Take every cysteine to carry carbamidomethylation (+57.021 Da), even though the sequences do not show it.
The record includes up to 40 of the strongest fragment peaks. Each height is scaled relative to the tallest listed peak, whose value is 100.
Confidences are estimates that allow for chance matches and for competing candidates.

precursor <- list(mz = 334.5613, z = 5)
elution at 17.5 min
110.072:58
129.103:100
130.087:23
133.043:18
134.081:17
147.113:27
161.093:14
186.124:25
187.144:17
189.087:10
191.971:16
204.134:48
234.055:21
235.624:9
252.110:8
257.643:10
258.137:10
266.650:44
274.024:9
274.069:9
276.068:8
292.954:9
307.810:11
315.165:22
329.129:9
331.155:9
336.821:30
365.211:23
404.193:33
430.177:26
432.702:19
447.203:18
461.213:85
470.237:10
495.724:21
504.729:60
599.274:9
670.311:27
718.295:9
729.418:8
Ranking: {"CGKTLTSGGHAEHEGK": 0.99}
Matched intensity: 77%
Backbone bonds with an ion: 10 of 15
Species: Homo sapiens
Observed mass: 1667.770 Da
What each peak is:
110.072:58 [H immonium]
129.103:100 [y1-H2O]
130.087:23 [y1-NH3]
133.043:18 [a1]
134.081:17 [unassigned]
147.113:27 [y1]
161.093:14 [TS-CO internal]
186.124:25 [y2-H2O]
187.144:17 [unassigned]
189.087:10 [TS internal]
191.971:16 [unassigned]
204.134:48 [y2]
234.055:21 [unassigned]
235.624:9 [y4 2+]
252.110:8 [GGH internal]
257.643:10 [unassigned]
258.137:10 [unassigned]
266.650:44 [unassigned]
274.024:9 [unassigned]
274.069:9 [unassigned]
276.068:8 [unassigned]
292.954:9 [unassigned]
307.810:11 [y9 3+]
315.165:22 [y3-H2O]
329.129:9 [b3-NH3]
331.155:9 [precursor-NH3 5+]
336.821:30 [y10 3+]
365.211:23 [unassigned]
404.193:33 [y7 2+]
430.177:26 [b4-NH3]
432.702:19 [y8 2+]
447.203:18 [b4]
461.213:85 [y9 2+]
470.237:10 [y4]
495.724:21 [y10-H2O 2+]
504.729:60 [y10 2+]
599.274:9 [y5]
670.311:27 [y6]
718.295:9 [unassigned]
729.418:8 [unassigned]

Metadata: Organism(s): Homo sapiens. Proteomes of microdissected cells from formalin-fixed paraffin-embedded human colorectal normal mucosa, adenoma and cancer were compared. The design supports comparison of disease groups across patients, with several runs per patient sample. Sample conditions: material: colorectal tissue, microdissected cells (FFPE); clinical group: adenoma. Proteolytic enzyme: trypsin. The spectra were recorded with HCD fragmentation.